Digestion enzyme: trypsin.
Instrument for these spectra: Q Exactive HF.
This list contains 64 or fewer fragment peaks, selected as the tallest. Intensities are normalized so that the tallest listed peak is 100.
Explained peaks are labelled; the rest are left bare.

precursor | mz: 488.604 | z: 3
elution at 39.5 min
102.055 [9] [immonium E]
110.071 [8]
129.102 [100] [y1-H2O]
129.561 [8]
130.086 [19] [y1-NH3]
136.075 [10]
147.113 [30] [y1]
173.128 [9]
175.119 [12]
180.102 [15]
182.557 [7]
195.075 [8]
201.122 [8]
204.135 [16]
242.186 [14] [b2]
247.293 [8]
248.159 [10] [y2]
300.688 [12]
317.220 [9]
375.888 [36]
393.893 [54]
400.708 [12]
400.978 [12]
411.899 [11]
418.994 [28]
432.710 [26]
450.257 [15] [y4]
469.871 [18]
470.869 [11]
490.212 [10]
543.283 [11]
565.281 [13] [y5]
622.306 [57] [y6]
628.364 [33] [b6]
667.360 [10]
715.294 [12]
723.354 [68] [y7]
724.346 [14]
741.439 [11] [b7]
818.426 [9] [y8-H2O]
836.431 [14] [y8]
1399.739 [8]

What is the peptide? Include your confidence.
#1 LKETGVLTGDTTTK: 99%

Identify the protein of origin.
Carboxy-terminal processing protease (BATR1942_08490, A0ABM5LXJ9), residues 426 to 439.

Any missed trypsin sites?
The number of missed sites is 1: after K2.

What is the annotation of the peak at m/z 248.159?
m/z 248.159 is due to y2, that is, the last 2 residues (TK), charge 1+.